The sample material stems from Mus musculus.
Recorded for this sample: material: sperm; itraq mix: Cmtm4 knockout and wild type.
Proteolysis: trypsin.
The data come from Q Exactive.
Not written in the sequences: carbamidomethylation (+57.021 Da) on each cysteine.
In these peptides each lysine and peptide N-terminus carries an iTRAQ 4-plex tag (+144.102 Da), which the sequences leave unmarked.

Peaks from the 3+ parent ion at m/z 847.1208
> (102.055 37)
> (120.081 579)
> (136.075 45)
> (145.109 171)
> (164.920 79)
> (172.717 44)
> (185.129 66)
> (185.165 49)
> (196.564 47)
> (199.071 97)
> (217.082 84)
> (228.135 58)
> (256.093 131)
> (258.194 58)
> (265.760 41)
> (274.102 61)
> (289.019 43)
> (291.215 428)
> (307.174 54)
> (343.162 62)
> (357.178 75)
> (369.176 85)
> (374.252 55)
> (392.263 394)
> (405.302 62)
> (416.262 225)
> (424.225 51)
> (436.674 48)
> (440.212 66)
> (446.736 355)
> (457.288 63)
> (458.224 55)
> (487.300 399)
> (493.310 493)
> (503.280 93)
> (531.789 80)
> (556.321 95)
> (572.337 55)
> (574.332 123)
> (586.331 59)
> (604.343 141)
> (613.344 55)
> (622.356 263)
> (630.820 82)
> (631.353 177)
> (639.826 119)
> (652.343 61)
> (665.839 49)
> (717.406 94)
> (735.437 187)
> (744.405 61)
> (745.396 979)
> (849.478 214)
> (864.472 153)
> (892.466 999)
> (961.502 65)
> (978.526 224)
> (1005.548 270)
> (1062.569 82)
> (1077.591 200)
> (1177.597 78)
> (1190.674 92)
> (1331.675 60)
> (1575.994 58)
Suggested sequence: LSAASGNFLGDTALVENLETTK - 0.99
Modifications: only the fixed ones; Formula: C105[13C]6H183N27[15N]2O38; Theoretical neutral mass: 2538.3421 Da; Error: -0.6 ppm; Intensity explained: 81%; Bond coverage: 19 of 21; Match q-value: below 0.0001; Source protein: Dynein axonemal heavy chain 17 (Dnah17, Q69Z23); Protein positions: 3587-3608; Neutral mass: 2538.341 Da; Residues whose order the peaks leave open: S2-A3, T12-A13
Ions assigned: {"b8": 892.466, "b7": 745.396, "imm(F)": 120.081, "y3": 493.310, "y1": 291.215, "b4": 487.300, "y2": 392.263, "b9": 1005.548, "y4": 622.356, "b3": 416.262, "y7": 978.526, "y6": 849.478, "y8": 1077.591, "y5": 735.437, "b6": 631.353, "cleaved tag": 145.109, "a8": 864.472, "y4-H2O": 604.343, "internal-GDT-H2O": 256.093, "b5": 574.332, "internal-DT-H2O": 199.071, "b5-H2O": 556.321, "a7": 717.406, "y9": 1190.674, "internal-DT": 217.082, "b10": 1062.569, "b11": 1177.597, "internal-ENL": 357.178, "internal-AL": 185.129, "y7-NH3": 961.502, "internal-VEN": 343.162, "internal-GDT": 274.102, "b13-H2O": 1331.675, "internal-NL": 228.135, "b1": 258.194, "y2-H2O": 374.252, "internal-NLET": 458.224, "b6-H2O": 613.344, "imm(E)": 102.055}